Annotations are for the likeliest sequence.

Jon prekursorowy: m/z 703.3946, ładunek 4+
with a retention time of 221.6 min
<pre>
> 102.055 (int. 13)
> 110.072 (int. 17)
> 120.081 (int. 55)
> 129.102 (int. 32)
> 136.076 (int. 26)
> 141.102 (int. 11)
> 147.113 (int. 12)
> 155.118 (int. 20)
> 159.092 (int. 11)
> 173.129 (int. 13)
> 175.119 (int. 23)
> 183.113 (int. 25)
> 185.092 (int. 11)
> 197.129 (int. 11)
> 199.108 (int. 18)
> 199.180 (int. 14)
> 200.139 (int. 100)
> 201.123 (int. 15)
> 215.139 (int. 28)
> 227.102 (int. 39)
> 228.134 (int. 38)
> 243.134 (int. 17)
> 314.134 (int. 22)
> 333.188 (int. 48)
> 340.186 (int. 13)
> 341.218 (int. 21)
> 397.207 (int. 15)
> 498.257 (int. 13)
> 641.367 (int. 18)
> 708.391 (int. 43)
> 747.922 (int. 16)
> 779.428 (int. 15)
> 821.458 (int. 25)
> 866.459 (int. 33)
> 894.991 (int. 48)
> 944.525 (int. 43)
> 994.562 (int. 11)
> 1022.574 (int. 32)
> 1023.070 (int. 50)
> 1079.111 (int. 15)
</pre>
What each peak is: 200.14 -> a2, 120.08 -> immonium F, 894.99 -> y15^2, 333.19 -> y3, 944.53 -> y16^2, 227.10 -> internal-PE, 228.13 -> b2, 215.14 -> internal-EL-CO, 821.46 -> y14^2, 183.11 -> internal-IS-H2O, 175.12 -> y1, 314.13 -> internal-SPE, 341.22 -> b3, 641.37 -> y11^2, 199.11 -> internal-PE-CO, 243.13 -> internal-EL, 747.92 -> y13^2, 397.21 -> internal-PELG, 1079.11 -> y19^2, 201.12 -> internal-IS, 340.19 -> internal-PEL, 102.06 -> immonium E, 173.13 -> internal-IS-CO, 197.13 -> internal-VP, 185.09 -> internal-SP
Top candidate: NLISPELGVVFFNVPEKLRLPDASR
Reliability: 90%
Modifications: none
Formula: C129H208N34O36
Calculated mass: 2809.5490 Da
Error: +0.1 ppm
Intensity explained: 67%
Source protein: Microtubule-associated protein 1A (MAP1A, P78559)
Protein positions: 126-150

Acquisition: Sample organism: Homo sapiens. Digestion: trypsin. Method used for fragmentation: HCD.